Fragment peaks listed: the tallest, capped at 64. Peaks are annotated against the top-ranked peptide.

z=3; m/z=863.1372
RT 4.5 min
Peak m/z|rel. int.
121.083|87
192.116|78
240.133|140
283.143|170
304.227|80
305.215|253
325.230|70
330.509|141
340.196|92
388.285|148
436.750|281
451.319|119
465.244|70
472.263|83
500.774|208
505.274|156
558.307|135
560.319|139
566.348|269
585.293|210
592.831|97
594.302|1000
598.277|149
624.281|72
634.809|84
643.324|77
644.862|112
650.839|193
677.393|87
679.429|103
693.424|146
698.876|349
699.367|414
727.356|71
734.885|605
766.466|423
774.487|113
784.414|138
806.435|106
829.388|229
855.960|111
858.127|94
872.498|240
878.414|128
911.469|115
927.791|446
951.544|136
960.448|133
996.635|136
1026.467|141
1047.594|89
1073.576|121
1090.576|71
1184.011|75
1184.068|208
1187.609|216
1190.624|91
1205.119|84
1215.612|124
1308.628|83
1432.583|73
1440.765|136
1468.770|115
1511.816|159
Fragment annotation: 451.319: y1 +K[TMTpro], 566.348: y2 +D, 679.429: y3 +I, 766.466: y4 +S, 951.544: y6 +GQ, 560.319: y8^2 +AP, 872.498: b5, 436.750: b5^2, 472.263: b6^2 +A, 1187.609: b8 +ED, 594.302: b8^2, 650.839: b9^2 +L, 699.367: b10^2 +P, 1468.770: b11 +A, 734.885: b11^2, 911.469: b15^2, 585.293: b8-H2O^2, 240.133: internal-PAA, 305.215: tag ion
Assignment: [TMTpro]-QRPADAEDLPAAPGQSIDK[TMTpro] - 0.98
Mods: a TMTpro tag on the N-terminus and a TMTpro tag on K19; Matched intensity: 47%; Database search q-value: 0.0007; Protein match: eEF1A lysine and N-terminal methyltransferase (METTL13, Q8N6R0); Neutral mass: 2586.390 Da

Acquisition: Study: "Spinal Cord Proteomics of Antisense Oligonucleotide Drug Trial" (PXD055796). Derived from Homo sapiens. Sample details: run type: fraction series; material: spinal cord tissue; extract: high-pH reversed-phase peptide fraction; fraction: 56. Enzyme: trypsin. Tandem mass spectra were obtained on Orbitrap Astral by means of HCD fragmentation.